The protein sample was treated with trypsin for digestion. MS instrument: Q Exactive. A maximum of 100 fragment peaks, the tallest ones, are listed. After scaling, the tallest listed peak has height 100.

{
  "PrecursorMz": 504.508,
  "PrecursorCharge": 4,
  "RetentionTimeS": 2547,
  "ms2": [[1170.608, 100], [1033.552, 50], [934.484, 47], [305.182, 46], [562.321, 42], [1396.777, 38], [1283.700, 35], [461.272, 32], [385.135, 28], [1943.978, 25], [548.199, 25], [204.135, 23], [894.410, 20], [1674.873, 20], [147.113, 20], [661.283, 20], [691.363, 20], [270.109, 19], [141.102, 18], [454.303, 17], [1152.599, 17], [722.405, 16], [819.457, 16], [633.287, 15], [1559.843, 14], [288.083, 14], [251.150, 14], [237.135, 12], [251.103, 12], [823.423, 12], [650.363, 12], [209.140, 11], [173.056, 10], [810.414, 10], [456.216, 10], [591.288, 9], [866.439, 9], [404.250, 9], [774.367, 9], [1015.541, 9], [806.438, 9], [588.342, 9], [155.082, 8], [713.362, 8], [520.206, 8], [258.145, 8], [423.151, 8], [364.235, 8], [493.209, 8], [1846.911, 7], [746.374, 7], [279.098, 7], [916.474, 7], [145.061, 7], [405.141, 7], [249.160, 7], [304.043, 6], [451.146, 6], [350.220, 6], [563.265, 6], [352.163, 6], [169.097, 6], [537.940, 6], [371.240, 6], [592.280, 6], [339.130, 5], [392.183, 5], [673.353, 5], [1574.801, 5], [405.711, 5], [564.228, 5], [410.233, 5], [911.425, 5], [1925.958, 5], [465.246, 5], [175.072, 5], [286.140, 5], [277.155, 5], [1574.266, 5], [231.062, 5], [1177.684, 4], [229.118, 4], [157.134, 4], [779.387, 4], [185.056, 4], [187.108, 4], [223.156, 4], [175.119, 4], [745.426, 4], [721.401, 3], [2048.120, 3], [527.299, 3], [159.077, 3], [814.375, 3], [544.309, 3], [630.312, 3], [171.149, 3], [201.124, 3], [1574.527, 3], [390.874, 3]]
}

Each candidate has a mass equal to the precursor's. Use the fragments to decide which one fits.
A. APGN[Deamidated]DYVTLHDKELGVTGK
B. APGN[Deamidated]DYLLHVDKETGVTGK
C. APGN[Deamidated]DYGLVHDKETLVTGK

Result: B, APGN[Deamidated]DYLLHVDKETGVTGK. Match counts for b and y ions: 11 for A, 20 for B and 10 for C.

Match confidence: 90%
Assignments: a2 141.10, internal GN[Deamidated]-CO 145.06, y1 147.11, internal PG 155.08, internal TG 159.08, b2 169.10, internal GN[Deamidated] 173.06, y2-NH3 187.11, internal VT 201.12, y2 204.14, internal HV-CO 209.14, internal LH-CO 223.16, internal N[Deamidated]D 231.06, internal HV 237.14, internal YL-CO 249.16, internal DY-CO 251.10, internal LH 251.15, internal KE 258.15, internal PGN[Deamidated] 270.11, internal YL 277.16, internal DY 279.10, internal GN[Deamidated]D 288.08, y3 305.18, internal LHV 350.22, internal HVD 352.16, internal LLH 364.24, internal PGN[Deamidated]D 385.14, y11+++ 390.87, internal DYL 392.18, y4 404.25, y8++ 410.23, internal GN[Deamidated]DY 451.15, y5 461.27, internal LHVD 465.25, internal YLLH 527.30, y6-H2O 544.31, internal PGN[Deamidated]DY 548.20, y6 562.32, internal PGN[Deamidated]DYL 661.28, y7-H2O 673.35, y7 691.36, y8 819.46, y9-H2O 916.47, y9 934.48, y10-H2O 1015.54, y10 1033.55, y11-H2O 1152.60, y11 1170.61, y12 1283.70, y13 1396.78, y14 1559.84, y15 1674.87, y17 1846.91, y18-H2O 1925.96, y18 1943.98